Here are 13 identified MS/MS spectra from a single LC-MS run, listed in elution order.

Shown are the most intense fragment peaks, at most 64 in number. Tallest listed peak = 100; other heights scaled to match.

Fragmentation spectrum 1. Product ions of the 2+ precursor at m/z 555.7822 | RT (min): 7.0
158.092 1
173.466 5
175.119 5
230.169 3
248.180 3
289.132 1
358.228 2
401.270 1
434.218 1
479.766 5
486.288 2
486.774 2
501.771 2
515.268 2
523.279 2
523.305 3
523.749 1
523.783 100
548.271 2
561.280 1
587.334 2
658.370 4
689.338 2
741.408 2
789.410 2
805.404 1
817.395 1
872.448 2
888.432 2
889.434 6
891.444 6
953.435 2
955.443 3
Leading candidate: [+229.1629]-QQTAM[+15.9949]MR
Assignment confidence: very likely
Competing matches: [+229.1629]-QQTAMM[+15.9949]R - long shot
The peaks do not settle the modification site.
Marked peaks, assuming the first:
- 175.119: y(1)
- 358.228: b(1)
- 486.288: b(2)
- 587.334: b(3)
- 658.370: b(4)
- 805.404: b(5)
- 158.092: y(1)-17
- 289.132: y(2)-17
- 561.280: y(5)-64
- 689.338: y(6)-64
- 741.408: b(5)-64
- 872.448: b(6)-64
- 523.783: precursor-64(2+)
- 230.169: intact tag

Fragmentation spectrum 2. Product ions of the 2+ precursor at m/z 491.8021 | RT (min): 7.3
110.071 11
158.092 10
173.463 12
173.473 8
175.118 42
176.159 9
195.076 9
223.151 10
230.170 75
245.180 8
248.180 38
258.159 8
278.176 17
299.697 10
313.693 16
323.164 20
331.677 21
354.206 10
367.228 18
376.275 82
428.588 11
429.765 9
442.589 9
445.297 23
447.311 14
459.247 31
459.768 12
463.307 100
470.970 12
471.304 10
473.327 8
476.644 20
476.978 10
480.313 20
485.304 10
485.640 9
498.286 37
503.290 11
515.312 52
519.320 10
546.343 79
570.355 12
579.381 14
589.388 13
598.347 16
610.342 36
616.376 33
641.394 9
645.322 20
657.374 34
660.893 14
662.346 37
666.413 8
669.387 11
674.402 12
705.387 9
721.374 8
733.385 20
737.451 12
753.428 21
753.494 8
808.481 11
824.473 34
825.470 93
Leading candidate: [+229.1629]-HLVSAAR
Assignment confidence: very likely
Marked peaks:
- 175.118: y(1)
- 503.290: y(5)
- 616.376: y(6)
- 367.228: b(1)
- 480.313: b(2)
- 579.381: b(3)
- 666.413: b(4)
- 737.451: b(5)
- 808.481: b(6)
- 158.092: y(1)-17
- 110.071: Imm-H
- 230.170: intact tag

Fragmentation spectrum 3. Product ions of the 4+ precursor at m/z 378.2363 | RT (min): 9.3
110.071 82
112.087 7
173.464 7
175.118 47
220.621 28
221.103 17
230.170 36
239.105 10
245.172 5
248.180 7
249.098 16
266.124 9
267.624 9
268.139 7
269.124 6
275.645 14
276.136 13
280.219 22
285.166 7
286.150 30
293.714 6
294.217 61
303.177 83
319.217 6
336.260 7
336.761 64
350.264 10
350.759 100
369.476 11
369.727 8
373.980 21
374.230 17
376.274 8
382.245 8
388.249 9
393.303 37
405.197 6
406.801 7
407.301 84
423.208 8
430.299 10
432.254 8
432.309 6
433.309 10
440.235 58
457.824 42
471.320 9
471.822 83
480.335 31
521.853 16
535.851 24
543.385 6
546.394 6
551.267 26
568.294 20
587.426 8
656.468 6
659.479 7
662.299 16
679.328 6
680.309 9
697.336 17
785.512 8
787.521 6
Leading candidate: [+229.1629]-K[+229.1629]LLEQHQR
Assignment confidence: near certain
Marked peaks:
- 175.118: y(1)
- 303.177: y(2)
- 440.235: y(3)
- 220.621: y(3)(2+)
- 568.294: y(4)
- 697.336: y(5)
- 587.426: b(1)
- 294.217: b(1)(2+)
- 350.759: b(2)(2+)
- 407.301: b(3)(2+)
- 471.822: b(4)(2+)
- 535.851: b(5)(2+)
- 285.166: y(2)-18
- 286.150: y(2)-17
- 423.208: y(3)-17
- 551.267: y(4)-17
- 276.136: y(4)-17(2+)
- 679.328: y(5)-18
- 680.309: y(5)-17
- 373.980: precursor-17(4+)
- 266.124: internal-QH
- 110.071: Imm-H
- 112.087: Imm-R-17
- 230.170: intact tag
- 374.230: precursor-17(4+)+i

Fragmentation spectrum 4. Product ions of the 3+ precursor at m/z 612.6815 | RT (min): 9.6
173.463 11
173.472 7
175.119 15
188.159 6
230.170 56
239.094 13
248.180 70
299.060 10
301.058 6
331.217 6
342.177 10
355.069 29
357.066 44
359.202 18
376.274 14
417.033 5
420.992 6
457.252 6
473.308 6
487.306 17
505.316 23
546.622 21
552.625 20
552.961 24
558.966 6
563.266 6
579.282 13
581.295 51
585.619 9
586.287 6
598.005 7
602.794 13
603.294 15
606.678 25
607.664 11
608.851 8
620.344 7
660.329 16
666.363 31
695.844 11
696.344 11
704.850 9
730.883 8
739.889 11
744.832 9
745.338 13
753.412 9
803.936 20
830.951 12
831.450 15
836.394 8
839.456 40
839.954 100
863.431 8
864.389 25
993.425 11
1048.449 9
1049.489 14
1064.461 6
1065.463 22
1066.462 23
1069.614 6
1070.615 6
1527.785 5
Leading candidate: [+229.1629]-TVK[+229.1629]GENEDEK[+229.1629]
Assignment confidence: near certain
Marked peaks:
- 376.274: y(1)
- 505.316: y(2)
- 620.344: y(3)
- 863.431: y(5)
- 1049.489: y(7)
- 753.412: y(9)(2+)
- 331.217: b(1)
- 487.306: b(5)(2+)
- 608.851: b(7)(2+)
- 666.363: b(8)(2+)
- 730.883: b(9)(2+)
- 1070.615: b(6)-17
- 606.678: precursor-18(3+)
- 230.170: intact tag

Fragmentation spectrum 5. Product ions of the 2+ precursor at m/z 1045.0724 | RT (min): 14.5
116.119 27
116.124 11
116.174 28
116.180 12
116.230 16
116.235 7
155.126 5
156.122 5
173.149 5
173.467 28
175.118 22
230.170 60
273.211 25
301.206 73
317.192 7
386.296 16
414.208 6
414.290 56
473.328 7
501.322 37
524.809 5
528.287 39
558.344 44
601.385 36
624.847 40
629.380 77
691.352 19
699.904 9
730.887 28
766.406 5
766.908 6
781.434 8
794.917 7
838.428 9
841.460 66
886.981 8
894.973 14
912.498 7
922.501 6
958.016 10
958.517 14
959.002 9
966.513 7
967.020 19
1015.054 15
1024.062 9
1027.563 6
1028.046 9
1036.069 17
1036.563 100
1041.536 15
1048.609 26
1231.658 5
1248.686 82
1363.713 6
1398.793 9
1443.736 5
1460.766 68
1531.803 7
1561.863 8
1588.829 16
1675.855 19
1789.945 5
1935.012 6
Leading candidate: [+229.1629]-ALSGAPDAEK[+229.1629]YPNAAR
Assignment confidence: near certain
Marked peaks:
- 175.118: y(1)
- 317.192: y(3)
- 528.287: y(5)
- 691.352: y(6)
- 1048.609: y(7)
- 1248.686: y(9)
- 624.847: y(9)(2+)
- 1363.713: y(10)
- 1460.766: y(11)
- 730.887: y(11)(2+)
- 1531.803: y(12)
- 766.406: y(12)(2+)
- 1588.829: y(13)
- 794.917: y(13)(2+)
- 1675.855: y(14)
- 838.428: y(14)(2+)
- 894.973: y(15)(2+)
- 301.206: b(1)
- 414.290: b(2)
- 501.322: b(3)
- 558.344: b(4)
- 629.380: b(5)
- 841.460: b(7)
- 912.498: b(8)
- 1041.536: b(9)
- 1398.793: b(10)
- 699.904: b(10)(2+)
- 1561.863: b(11)
- 781.434: b(11)(2+)
- 886.981: b(13)(2+)
- 922.501: b(14)(2+)
- 958.016: b(15)(2+)
- 414.208: y(4)-17
- 1231.658: y(9)-17
- 1443.736: y(11)-17
- 273.211: a(1)
- 386.296: a(2)
- 473.328: a(3)
- 601.385: a(5)
- 1036.069: precursor-18(2+)
- 1036.563: precursor-17(2+)
- 230.170: intact tag
- 766.908: y(12)(2+)+i
- 958.517: b(15)(2+)+i

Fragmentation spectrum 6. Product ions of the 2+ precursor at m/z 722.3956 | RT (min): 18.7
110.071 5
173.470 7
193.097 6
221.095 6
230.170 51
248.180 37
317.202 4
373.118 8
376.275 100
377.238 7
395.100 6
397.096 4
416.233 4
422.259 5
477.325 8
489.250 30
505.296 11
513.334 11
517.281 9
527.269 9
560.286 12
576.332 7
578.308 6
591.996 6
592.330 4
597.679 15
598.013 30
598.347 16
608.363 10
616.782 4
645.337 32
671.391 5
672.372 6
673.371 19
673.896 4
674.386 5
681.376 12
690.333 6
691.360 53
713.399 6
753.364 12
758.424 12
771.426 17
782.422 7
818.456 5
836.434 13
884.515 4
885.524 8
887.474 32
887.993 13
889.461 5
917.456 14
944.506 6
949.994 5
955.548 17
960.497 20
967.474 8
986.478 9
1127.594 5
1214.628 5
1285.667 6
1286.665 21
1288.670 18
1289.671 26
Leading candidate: [+229.1629]-SGDAIYMTK[+229.1629]
Assignment confidence: near certain
Marked peaks:
- 376.275: y(1)
- 477.325: y(2)
- 608.363: y(3)
- 771.426: y(4)
- 884.515: y(5)
- 955.548: y(6)
- 1127.594: y(8)
- 317.202: b(1)
- 489.250: b(3)
- 560.286: b(4)
- 673.371: b(5)
- 836.434: b(6)
- 967.474: b(7)
- 713.399: precursor-18(2+)
- 230.170: intact tag

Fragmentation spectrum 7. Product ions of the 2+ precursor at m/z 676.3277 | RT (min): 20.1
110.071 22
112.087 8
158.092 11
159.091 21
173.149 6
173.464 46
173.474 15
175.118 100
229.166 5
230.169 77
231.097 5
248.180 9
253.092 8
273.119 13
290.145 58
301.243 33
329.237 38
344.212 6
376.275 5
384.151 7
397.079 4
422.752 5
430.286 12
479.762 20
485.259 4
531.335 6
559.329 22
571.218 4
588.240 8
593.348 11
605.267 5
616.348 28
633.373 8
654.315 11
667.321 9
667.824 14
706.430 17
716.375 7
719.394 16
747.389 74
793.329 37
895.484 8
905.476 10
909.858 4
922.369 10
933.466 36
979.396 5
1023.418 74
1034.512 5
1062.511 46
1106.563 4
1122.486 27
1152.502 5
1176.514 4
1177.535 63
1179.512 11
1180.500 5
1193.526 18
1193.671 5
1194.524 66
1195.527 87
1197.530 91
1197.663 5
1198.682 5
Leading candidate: [+229.1629]-VTEGMWEDR
Assignment confidence: near certain
Marked peaks:
- 175.118: y(1)
- 290.145: y(2)
- 605.267: y(4)
- 793.329: y(6)
- 922.369: y(7)
- 1023.418: y(8)
- 329.237: b(1)
- 430.286: b(2)
- 559.329: b(3)
- 616.348: b(4)
- 747.389: b(5)
- 933.466: b(6)
- 1062.511: b(7)
- 1177.535: b(8)
- 158.092: y(1)-17
- 273.119: y(2)-17
- 588.240: y(4)-17
- 301.243: a(1)
- 531.335: a(3)
- 719.394: a(5)
- 905.476: a(6)
- 1034.512: a(7)
- 667.321: precursor-18(2+)
- 231.097: internal-TE
- 112.087: Imm-R-17
- 159.091: Imm-W
- 230.169: intact tag
- 667.824: precursor-18(2+)+i

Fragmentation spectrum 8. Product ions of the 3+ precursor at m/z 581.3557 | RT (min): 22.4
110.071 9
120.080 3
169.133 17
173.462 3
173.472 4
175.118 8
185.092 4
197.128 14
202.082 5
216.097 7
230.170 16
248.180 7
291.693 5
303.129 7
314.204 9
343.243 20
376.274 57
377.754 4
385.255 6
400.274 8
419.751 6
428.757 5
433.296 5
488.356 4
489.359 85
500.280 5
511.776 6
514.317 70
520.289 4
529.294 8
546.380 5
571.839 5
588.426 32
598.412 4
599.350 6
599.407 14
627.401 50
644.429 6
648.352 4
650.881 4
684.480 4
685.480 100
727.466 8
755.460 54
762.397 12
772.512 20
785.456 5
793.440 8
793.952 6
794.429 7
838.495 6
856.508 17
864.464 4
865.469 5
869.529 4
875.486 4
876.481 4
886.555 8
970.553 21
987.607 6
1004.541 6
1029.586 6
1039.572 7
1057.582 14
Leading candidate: [+229.1629]-GLNLQTNSPVIK[+229.1629]
Assignment confidence: near certain
Marked peaks:
- 376.274: y(1)
- 489.359: y(2)
- 588.426: y(3)
- 685.480: y(4)
- 343.243: y(4)(2+)
- 772.512: y(5)
- 886.555: y(6)
- 987.607: y(7)
- 400.274: b(2)
- 514.317: b(3)
- 627.401: b(4)
- 755.460: b(5)
- 856.508: b(6)
- 970.553: b(7)
- 1057.582: b(8)
- 377.754: y(5)-18(2+)
- 869.529: y(6)-17
- 838.495: b(6)-18
- 1039.572: b(8)-18
- 599.407: a(4)
- 727.466: a(5)
- 1029.586: a(8)
- 169.133: internal-PV-28
- 185.092: internal-SP
- 197.128: internal-PV
- 202.082: internal-NS
- 216.097: internal-TN
- 303.129: internal-TNS
- 230.170: intact tag
Apparently also in the isolation window: [+229.1629]-GFVDGGLAGHVDIPR, 3+, precursor 580.32. Ions: y(1) 175.118, y(3) 385.255, y(4) 500.280, y(5) 599.350, b(4) 648.352, b(6) 762.397, y(8) 864.464, b(7) 875.486

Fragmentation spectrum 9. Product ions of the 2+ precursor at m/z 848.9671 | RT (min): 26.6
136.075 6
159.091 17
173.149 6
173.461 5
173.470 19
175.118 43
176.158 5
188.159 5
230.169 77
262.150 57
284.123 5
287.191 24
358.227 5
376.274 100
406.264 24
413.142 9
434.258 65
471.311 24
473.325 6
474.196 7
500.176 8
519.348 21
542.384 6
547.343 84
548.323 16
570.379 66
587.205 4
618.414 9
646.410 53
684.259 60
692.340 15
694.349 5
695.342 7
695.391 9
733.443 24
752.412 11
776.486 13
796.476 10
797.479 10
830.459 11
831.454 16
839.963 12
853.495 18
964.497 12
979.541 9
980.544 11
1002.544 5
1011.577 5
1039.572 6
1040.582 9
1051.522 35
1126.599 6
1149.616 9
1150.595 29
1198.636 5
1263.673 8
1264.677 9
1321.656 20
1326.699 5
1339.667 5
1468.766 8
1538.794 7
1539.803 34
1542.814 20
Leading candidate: [+229.1629]-GFIVSDPGFGDK[+229.1629]
Assignment confidence: near certain
Marked peaks:
- 376.274: y(1)
- 548.323: y(3)
- 695.391: y(4)
- 752.412: y(5)
- 964.497: y(7)
- 1051.522: y(8)
- 1150.595: y(9)
- 1263.673: y(10)
- 287.191: b(1)
- 434.258: b(2)
- 547.343: b(3)
- 646.410: b(4)
- 733.443: b(5)
- 1002.544: b(8)
- 1149.616: b(9)
- 1321.656: b(11)
- 831.454: y(6)-18
- 830.459: b(6)-18
- 406.264: a(2)
- 519.348: a(3)
- 618.414: a(4)
- 839.963: precursor-18(2+)
- 474.196: internal-PGFGD
- 230.169: intact tag
- 1264.677: y(10)+i

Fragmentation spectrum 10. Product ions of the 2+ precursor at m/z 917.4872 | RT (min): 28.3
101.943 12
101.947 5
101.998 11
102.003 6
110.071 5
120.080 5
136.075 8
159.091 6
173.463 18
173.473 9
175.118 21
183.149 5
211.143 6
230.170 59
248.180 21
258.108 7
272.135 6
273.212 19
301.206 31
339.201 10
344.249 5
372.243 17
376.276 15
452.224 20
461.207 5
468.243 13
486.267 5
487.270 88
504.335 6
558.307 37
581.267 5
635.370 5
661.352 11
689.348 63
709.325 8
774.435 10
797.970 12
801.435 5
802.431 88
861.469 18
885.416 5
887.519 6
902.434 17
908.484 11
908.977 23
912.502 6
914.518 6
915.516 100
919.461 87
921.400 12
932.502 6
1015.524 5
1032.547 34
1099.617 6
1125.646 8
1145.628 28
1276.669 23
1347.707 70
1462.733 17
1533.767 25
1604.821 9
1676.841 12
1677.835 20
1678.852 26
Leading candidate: [+229.1629]-AADAMLLPIQEYNR
Assignment confidence: near certain
Marked peaks:
- 175.118: y(1)
- 452.224: y(3)
- 581.267: y(4)
- 709.325: y(5)
- 919.461: y(7)
- 1032.547: y(8)
- 1145.628: y(9)
- 1276.669: y(10)
- 1347.707: y(11)
- 1462.733: y(12)
- 1533.767: y(13)
- 301.206: b(1)
- 372.243: b(2)
- 487.270: b(3)
- 558.307: b(4)
- 689.348: b(5)
- 802.431: b(6)
- 915.516: b(7)
- 1125.646: b(9)
- 272.135: y(2)-17
- 902.434: y(7)-17
- 1015.524: y(8)-17
- 273.212: a(1)
- 344.249: a(2)
- 661.352: a(5)
- 774.435: a(6)
- 887.519: a(7)
- 908.484: precursor-18(2+)
- 908.977: precursor-17(2+)
- 183.149: internal-LP-28
- 211.143: internal-LP
- 258.108: internal-QE
- 339.201: internal-PIQ
- 468.243: internal-PIQE
- 136.075: Imm-Y
- 230.170: intact tag

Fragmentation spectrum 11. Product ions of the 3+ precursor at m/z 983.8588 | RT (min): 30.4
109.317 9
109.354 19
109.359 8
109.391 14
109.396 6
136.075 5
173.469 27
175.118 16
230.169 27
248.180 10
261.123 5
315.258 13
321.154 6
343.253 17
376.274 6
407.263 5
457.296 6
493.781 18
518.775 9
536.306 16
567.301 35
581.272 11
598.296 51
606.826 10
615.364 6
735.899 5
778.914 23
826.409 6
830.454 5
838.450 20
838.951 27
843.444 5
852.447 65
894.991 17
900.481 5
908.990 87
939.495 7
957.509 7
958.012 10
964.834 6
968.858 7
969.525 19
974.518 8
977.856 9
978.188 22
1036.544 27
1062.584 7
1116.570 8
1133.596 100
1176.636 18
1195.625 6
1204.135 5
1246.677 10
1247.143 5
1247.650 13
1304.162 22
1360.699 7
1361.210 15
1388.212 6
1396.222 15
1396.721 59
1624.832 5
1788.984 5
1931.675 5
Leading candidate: [+229.1629]-INSATNRPELGSSFIPPLVEPYYR
Assignment confidence: near certain
Marked peaks:
- 175.118: y(1)
- 598.296: y(4)
- 826.409: y(6)
- 939.495: y(7)
- 1036.544: y(8)
- 518.775: y(8)(2+)
- 1133.596: y(9)
- 567.301: y(9)(2+)
- 1246.677: y(10)
- 1624.832: y(14)
- 1247.143: y(22)(2+)
- 1304.162: y(23)(2+)
- 343.253: b(1)
- 457.296: b(2)
- 615.364: b(4)
- 830.454: b(6)
- 493.781: b(7)(2+)
- 606.826: b(9)(2+)
- 778.914: b(13)(2+)
- 852.447: b(14)(2+)
- 908.990: b(15)(2+)
- 957.509: b(16)(2+)
- 1062.584: b(18)(2+)
- 1176.636: b(20)(2+)
- 321.154: y(2)-17
- 581.272: y(4)-17
- 1116.570: y(9)-17
- 969.525: b(7)-17
- 1195.625: b(9)-17
- 843.444: b(14)-18(2+)
- 900.481: b(15)-17(2+)
- 315.258: a(1)
- 977.856: precursor-18(3+)
- 978.188: precursor-17(3+)
- 261.123: internal-PY
- 407.263: internal-PPLV
- 536.306: internal-PPLVE
- 136.075: Imm-Y
- 230.169: intact tag
- 958.012: b(16)(2+)+i
- 1247.650: y(22)(2+)+i

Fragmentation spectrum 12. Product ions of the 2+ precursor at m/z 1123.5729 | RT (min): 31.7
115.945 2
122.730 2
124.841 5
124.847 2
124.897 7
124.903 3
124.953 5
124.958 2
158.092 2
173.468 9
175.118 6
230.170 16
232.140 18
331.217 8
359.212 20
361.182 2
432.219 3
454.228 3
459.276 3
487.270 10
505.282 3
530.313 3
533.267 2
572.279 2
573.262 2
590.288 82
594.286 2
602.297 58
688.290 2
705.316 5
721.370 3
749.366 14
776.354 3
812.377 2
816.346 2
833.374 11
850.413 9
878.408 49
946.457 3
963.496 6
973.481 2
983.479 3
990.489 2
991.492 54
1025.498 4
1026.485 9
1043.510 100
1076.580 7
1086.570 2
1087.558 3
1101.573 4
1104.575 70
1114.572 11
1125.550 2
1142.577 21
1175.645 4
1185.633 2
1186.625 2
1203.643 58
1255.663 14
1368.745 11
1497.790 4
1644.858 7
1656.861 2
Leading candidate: [+229.1629]-EQDFELLVPLGADGTAEGR
Assignment confidence: near certain
Marked peaks:
- 175.118: y(1)
- 232.140: y(2)
- 361.182: y(3)
- 432.219: y(4)
- 533.267: y(5)
- 590.288: y(6)
- 705.316: y(7)
- 776.354: y(8)
- 833.374: y(9)
- 946.457: y(10)
- 1043.510: y(11)
- 1142.577: y(12)
- 1255.663: y(13)
- 1368.745: y(14)
- 1497.790: y(15)
- 1644.858: y(16)
- 359.212: b(1)
- 487.270: b(2)
- 602.297: b(3)
- 749.366: b(4)
- 878.408: b(5)
- 991.492: b(6)
- 1104.575: b(7)
- 1203.643: b(8)
- 1656.861: b(13)
- 158.092: y(1)-17
- 572.279: y(6)-18
- 573.262: y(6)-17
- 688.290: y(7)-17
- 816.346: y(9)-17
- 1025.498: y(11)-18
- 1026.485: y(11)-17
- 1125.550: y(12)-17
- 973.481: b(6)-18
- 1086.570: b(7)-18
- 1087.558: b(7)-17
- 1185.633: b(8)-18
- 1186.625: b(8)-17
- 331.217: a(1)
- 459.276: a(2)
- 721.370: a(4)
- 850.413: a(5)
- 963.496: a(6)
- 1076.580: a(7)
- 1175.645: a(8)
- 1114.572: precursor-18(2+)
- 454.228: internal-PLGAD
- 230.170: intact tag

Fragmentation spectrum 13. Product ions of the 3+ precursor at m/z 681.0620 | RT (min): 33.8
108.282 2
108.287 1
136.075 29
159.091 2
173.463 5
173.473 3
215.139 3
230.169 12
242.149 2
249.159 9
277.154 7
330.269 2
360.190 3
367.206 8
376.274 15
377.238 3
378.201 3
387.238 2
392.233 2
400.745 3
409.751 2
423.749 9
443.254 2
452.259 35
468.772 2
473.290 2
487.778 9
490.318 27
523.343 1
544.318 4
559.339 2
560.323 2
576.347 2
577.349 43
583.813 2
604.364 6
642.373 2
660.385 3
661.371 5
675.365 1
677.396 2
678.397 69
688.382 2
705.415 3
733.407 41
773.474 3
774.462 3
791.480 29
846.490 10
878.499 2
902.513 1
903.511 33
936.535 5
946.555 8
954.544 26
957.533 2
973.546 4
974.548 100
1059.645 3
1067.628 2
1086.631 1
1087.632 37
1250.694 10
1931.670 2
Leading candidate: [+229.1629]-FINELGAIYLTSNK[+229.1629]
Assignment confidence: near certain
Marked peaks:
- 376.274: y(1)
- 577.349: y(3)
- 678.397: y(4)
- 791.480: y(5)
- 954.544: y(6)
- 1067.628: y(7)
- 377.238: b(1)
- 490.318: b(2)
- 604.364: b(3)
- 733.407: b(4)
- 846.490: b(5)
- 903.511: b(6)
- 974.548: b(7)
- 1087.632: b(8)
- 1250.694: b(9)
- 473.290: y(2)-17
- 559.339: y(3)-18
- 560.323: y(3)-17
- 660.385: y(4)-18
- 661.371: y(4)-17
- 773.474: y(5)-18
- 387.238: y(5)-18(2+)
- 936.535: y(6)-18
- 468.772: y(6)-18(2+)
- 705.415: a(4)
- 946.555: a(7)
- 215.139: internal-LT
- 242.149: internal-LGA
- 249.159: internal-IY-28
- 277.154: internal-IY
- 360.190: internal-YLT-18
- 378.201: internal-YLT
- 136.075: Imm-Y
- 230.169: intact tag

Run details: Derived from Thermochaetoides thermophila. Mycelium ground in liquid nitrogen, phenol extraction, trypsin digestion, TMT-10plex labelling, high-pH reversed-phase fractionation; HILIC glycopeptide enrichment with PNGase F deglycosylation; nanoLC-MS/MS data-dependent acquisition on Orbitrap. Protease used: trypsin. Fragmentation was carried out by HCD, with Q Exactive Plus as the instrument.